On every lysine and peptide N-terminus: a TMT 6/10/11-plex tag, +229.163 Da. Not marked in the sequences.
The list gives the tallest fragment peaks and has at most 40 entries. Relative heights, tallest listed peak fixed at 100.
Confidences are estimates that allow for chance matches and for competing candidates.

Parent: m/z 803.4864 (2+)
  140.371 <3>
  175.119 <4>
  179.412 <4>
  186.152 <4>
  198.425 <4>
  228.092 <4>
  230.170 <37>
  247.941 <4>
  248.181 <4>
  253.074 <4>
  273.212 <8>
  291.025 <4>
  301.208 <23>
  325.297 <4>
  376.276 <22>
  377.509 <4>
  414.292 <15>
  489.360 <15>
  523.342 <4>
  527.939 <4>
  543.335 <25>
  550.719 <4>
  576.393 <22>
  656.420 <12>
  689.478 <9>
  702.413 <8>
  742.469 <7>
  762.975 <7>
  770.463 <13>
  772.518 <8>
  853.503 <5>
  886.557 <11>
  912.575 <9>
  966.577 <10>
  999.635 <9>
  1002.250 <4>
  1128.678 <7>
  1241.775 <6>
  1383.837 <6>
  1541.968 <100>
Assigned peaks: 376.276: y1 +K, 489.360: y2 +L, 576.393: y3 +S, 689.478: y4 +I, 301.208: b1 +A, 414.292: b2 +L, 543.335: b3 +E, 656.420: b4 +L, 770.463: b5 +N, 772.518: y5-CH4SO, 886.557: y6-CH4SO, 999.635: y7-CH4SO, 1128.678: y8-CH4SO, 1241.775: y9-CH4SO, 853.503: b6-CH4SO, 273.212: a1, 742.469: a5, 230.170: cleaved tag
Best candidate: ALELNM(+15.99)ISLK - secure
Calculated mass: 1604.9577 Da
Mass error: +0.3 ppm
Matched intensity: 56%
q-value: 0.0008
Observed mass: 1604.958 Da

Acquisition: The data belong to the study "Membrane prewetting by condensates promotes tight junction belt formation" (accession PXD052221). The material is from Canis lupus familiaris. Conditions of this sample: strain: MDCK-II. Peptides were generated by digestion with trypsin. The mass spectrometer was Orbitrap Fusion Lumos.